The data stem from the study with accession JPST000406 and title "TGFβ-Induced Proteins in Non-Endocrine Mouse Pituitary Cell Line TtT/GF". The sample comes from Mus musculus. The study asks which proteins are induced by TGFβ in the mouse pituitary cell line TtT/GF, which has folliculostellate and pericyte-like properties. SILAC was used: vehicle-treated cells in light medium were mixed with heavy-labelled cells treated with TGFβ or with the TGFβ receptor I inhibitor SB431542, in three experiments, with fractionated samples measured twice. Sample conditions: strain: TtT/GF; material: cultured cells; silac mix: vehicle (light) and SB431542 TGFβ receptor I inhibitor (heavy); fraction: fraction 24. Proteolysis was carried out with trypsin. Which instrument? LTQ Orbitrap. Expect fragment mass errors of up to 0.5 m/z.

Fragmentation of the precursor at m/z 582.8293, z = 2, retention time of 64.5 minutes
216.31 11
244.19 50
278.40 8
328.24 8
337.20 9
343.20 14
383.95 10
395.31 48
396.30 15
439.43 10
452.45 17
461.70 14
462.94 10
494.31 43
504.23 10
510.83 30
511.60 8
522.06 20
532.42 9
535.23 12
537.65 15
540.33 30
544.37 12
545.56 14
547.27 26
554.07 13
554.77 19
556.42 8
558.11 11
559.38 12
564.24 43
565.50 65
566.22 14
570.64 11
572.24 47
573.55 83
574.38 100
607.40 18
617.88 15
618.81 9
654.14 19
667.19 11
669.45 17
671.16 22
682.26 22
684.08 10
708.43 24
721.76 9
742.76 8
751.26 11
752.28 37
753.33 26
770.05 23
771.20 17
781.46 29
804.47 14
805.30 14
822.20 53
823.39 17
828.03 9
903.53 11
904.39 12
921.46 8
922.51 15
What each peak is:
m/z 244.19: b(2)
m/z 343.20: b(3)
m/z 395.31: y(4)
m/z 396.30: y(4) isotope
m/z 494.31: y(5)
m/z 540.33: b(5)-H2O
m/z 558.11: b(5)
m/z 573.55: p-H2O++
m/z 607.40: y(6)
m/z 671.16: b(6)
m/z 708.43: y(7)
m/z 804.47: y(8)-H2O
m/z 822.20: y(8)
m/z 823.39: y(8) isotope
m/z 921.46: y(9)
Suggested sequence: GWVNTLVGGQK(+6.02) (prob. 0.99)
Mods: a heavy SILAC label on K11
Molecular formula: C46[13C]6H83N15O15
Precursor error: +4.0 ppm
Share of listed intensity explained: 33%
Observed mass: 1163.644 Da
Order not shown by the fragments: G1-W2, G8-K11